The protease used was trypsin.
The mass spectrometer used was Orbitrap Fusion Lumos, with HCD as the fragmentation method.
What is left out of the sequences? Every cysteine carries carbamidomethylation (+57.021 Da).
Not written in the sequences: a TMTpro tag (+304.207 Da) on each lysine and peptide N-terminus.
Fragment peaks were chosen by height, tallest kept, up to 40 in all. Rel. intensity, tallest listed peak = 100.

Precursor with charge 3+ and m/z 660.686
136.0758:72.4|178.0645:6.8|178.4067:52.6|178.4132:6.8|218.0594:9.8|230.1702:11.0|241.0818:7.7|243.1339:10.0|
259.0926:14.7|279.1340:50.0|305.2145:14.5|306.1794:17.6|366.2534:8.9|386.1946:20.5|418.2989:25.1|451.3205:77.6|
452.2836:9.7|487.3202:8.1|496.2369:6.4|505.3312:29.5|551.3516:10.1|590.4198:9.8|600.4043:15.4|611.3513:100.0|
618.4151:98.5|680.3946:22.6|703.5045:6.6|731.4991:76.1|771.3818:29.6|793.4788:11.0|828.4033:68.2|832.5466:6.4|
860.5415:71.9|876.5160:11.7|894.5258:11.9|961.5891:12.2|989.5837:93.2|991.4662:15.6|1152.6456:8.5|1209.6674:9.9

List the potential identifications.
LSLLEEYGCCK, secure, 99%

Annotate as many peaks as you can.
ion	m/z
y(2)	611.35
b(3)	618.42
b(6)	989.58
y(1)	451.32
b(4)	731.50
Imm-Y	136.08
b(5)	860.54
y(4)	828.40
y(3)	771.38
b(2)	505.33
b(1)	418.30
y(3)²⁺	386.19
y(2)²⁺	306.18
y(5)	991.47
b(3)-H2O	600.40
int(EE)	259.09
cleaved tag	305.21
a(6)	961.59
int(LE)	243.13
b(8)	1209.67
a(3)	590.42
int(GC)	218.06
b(7)	1152.65
b(2)-H2O	487.32
int(EE-H2O)	241.08
a(4)	703.50
y(5)²⁺	496.24
a(5)	832.55

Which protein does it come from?
Serine/threonine-protein kinase PLK1 (PLK1, P53350), residues 564 to 574.

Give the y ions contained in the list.
y1, y2, y3, y4 and y5.

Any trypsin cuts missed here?
Missed sites: 0.

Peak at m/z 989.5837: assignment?
You are looking at b(6) at m/z 989.5837, which corresponds to the first 6 residues (LSLLEE), charge 1+.